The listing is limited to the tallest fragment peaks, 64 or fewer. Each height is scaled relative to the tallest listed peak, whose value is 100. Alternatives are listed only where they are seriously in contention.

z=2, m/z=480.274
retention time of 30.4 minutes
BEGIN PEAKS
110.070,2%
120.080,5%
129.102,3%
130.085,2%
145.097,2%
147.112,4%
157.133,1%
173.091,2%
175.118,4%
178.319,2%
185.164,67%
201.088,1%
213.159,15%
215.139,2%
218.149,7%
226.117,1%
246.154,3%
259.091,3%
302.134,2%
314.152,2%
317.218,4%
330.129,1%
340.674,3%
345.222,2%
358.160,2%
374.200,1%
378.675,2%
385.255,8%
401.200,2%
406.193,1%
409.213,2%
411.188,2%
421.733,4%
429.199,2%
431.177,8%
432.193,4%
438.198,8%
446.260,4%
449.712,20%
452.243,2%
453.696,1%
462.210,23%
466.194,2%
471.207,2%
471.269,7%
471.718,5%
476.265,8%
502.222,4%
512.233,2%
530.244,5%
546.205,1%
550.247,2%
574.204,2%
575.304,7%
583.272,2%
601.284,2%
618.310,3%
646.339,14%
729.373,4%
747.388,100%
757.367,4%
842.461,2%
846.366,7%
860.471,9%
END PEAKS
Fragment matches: y1 (147.112), y2 (218.149), y3 (317.218), y4 (446.260), y5 (575.304), y6 (646.339), y7 (747.388), y7++ (374.200), y8 (860.471), b2 (213.159), y1-H2O (129.102), y1-NH3 (130.085), y7-H2O (729.373), y8-H2O (842.461), y8-H2O++ (421.733), a2 (185.164), parent-H2O++ (471.269), int TA-CO (145.097), int TA (173.091), int AE (201.088), int IT (215.139), int EE (259.091), int TAE (302.134), int AEE (330.129), int EEV (358.160), int AEEV (429.199), int TAEE (431.177)
Peptide call: VITAEEVAK (99%)
Modified residues: none
Elemental formula: C42H74N10O15
Monoisotopic mass: 958.5335 Da
Share of listed intensity explained: 65%
Order not shown by the fragments: none

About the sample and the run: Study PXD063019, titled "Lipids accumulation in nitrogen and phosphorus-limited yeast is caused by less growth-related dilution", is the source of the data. The study's record names Yarrowia lipolytica and Rhodotorula toruloides. Sample conditions: strain: IFO0880; material: cells; method: label-free data-dependent acquisition, Orbitrap Fusion Lumos. Protease used: trypsin. The spectra were recorded with HCD fragmentation.